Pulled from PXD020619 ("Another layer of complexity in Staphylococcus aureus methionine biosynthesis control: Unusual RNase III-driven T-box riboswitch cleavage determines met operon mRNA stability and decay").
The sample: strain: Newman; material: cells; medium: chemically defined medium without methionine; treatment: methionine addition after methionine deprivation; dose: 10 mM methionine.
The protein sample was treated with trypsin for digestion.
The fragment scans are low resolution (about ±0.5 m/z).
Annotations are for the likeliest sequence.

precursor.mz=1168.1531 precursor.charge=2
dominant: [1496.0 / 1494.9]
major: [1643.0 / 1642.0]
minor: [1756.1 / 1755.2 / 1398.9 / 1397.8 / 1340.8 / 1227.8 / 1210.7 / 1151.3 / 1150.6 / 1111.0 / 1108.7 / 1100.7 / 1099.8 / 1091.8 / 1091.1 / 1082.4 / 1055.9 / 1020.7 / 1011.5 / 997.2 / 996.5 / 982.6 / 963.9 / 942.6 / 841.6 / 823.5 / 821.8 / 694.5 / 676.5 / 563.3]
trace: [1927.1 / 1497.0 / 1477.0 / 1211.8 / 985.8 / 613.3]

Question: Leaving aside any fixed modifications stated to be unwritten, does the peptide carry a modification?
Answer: Affirmative: a heavy SILAC label on K4 and a heavy SILAC label on K22.

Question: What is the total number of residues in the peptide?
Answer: The peptide has 22 residues.

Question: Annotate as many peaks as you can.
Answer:
mz,ion
985.8,y9+
1099.8,y11+
1227.8,y12+
1340.8,y13+
1397.8,y14+
1494.9,y15+
1642.0,y16+
821.8,y16++
1755.2,y17+
996.5,y19++
1111.0,y21++
694.5,b6+
841.6,b7+
1108.7,b10+
1055.9,b20++
1210.7,y12-NH3+
1477.0,y15-H2O+
563.3,b5-H2O+
676.5,b6-H2O+
823.5,b7-H2O+
1091.8,b10-NH3+
1082.4,b21-H2O++
1100.7,y11+ M+1
1211.8,y12-NH3+ M+1
1398.9,y14+ M+1
1496.0,y15+ M+1
1643.0,y16+ M+1
1756.1,y17+ M+1

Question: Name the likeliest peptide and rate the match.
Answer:
  DIDK[Label:13C(6)15N(2)]TIFPGIQGGPLEHVIAAK[Label:13C(6)15N(2)]: 99%

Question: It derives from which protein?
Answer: Serine hydroxymethyltransferase (glyA, A6QIV7), residues 245 to 266.

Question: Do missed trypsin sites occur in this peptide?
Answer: Missed cleavages: none.

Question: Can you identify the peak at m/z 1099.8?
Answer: The signal at m/z 1099.8 is annotated y11+: the last 11 residues (GGPLEHVIAAK), charge 1+.